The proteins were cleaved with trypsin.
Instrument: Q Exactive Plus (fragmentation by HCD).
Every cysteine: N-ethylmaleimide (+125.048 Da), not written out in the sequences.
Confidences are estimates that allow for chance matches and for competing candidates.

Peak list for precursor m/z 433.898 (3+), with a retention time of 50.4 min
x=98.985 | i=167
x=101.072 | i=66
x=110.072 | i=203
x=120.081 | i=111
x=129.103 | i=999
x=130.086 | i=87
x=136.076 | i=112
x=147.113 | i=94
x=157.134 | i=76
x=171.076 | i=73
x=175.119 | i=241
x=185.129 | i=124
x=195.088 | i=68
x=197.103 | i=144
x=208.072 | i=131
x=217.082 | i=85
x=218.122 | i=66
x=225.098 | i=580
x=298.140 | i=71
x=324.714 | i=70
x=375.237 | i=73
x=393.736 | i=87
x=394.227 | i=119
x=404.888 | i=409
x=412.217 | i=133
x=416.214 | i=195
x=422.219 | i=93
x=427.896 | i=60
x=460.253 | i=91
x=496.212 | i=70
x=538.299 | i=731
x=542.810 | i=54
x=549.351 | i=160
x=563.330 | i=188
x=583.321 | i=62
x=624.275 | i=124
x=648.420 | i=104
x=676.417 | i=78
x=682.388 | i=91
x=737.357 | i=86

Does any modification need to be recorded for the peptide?
Yes. Mods: deamidation on N5.

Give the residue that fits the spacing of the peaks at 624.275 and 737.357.
The spacing of 113.082 matches leucine or isoleucine (L/I), whose residue mass is 113.084.

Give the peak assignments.
- 538.299: y9++
- 225.098: b2
- 404.888: y10+++
- 175.119: y1
- 110.072: imm H
- 563.330: y4
- 197.103: a2
- 624.275: b6
- 394.227: y6-NH3++
- 136.076: imm Y
- 460.253: y7++
- 737.357: b7
- 676.417: y5
- 496.212: b5
- 195.088: internal-HG
- 218.122: y3++
- 101.072: imm Q
- 427.896: precursor-H2O+++

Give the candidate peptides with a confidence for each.
SHGVN(deam)QLKPYR
Probability correct: 0.85
Alternatives: SHGVNQ(deam)LKPYR (prob. 0.10)
Positional isomers that this scan does not fully resolve.